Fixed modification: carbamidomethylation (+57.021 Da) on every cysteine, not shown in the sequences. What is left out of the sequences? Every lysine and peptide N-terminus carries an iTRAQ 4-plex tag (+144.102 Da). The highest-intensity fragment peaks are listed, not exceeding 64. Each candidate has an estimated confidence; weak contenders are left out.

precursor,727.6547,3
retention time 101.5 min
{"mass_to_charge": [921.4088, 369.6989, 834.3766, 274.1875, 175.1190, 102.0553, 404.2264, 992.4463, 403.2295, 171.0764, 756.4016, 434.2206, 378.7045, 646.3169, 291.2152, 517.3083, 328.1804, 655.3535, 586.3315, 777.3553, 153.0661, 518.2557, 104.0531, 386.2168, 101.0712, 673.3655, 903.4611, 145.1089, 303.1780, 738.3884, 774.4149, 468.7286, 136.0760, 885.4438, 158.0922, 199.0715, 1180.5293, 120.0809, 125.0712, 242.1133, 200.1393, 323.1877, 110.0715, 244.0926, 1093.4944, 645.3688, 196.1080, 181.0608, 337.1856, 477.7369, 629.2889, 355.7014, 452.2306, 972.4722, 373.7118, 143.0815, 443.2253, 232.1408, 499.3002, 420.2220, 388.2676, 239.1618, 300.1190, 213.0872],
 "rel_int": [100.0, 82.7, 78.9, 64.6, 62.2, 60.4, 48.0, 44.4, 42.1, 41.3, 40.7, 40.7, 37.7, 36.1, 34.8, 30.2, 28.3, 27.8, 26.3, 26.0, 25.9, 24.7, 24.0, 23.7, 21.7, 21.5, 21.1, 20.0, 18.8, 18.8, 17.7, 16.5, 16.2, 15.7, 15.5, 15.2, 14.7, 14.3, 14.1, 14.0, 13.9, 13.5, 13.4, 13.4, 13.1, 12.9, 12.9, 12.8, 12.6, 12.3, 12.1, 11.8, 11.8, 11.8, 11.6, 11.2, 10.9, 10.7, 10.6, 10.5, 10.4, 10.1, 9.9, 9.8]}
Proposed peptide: SATLS(ph)STESTASGMQDEVR, leaning, 75%; SATLSS(ph)TESTASGMQDEVR, doubtful, 20%
Species: Mus musculus; Precursor neutral mass: 2179.942 Da
Peak labels (best match): 101.0712 Imm-Q; 102.0553 Imm-E; 104.0531 Imm-M; 145.1089 tag ion; 158.0922 y1-NH3; 175.1190 y1; 232.1408 b1; 244.0926 internal QD; 274.1875 y2; 303.1780 b2; 386.2168 b3-H2O; 403.2295 y3; 404.2264 b3; 499.3002 b4-H2O; 517.3083 b4; 518.2557 y4; 586.3315 b5-H3PO4; 629.2889 y5-NH3; 646.3169 y5; 673.3655 b6-H3PO4; 774.4149 b7-H3PO4; 777.3553 y6; 834.3766 y7; 903.4611 b8-H3PO4; 921.4088 y8; 992.4463 y9; 1093.4944 y10; 1180.5293 y11

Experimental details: Sample: Mus musculus. Conditions of this sample: material: primary astrocytes; extract: singly phosphorylated peptides; fraction: 2. Proteins were digested with trypsin. Spectrometer: Q Exactive.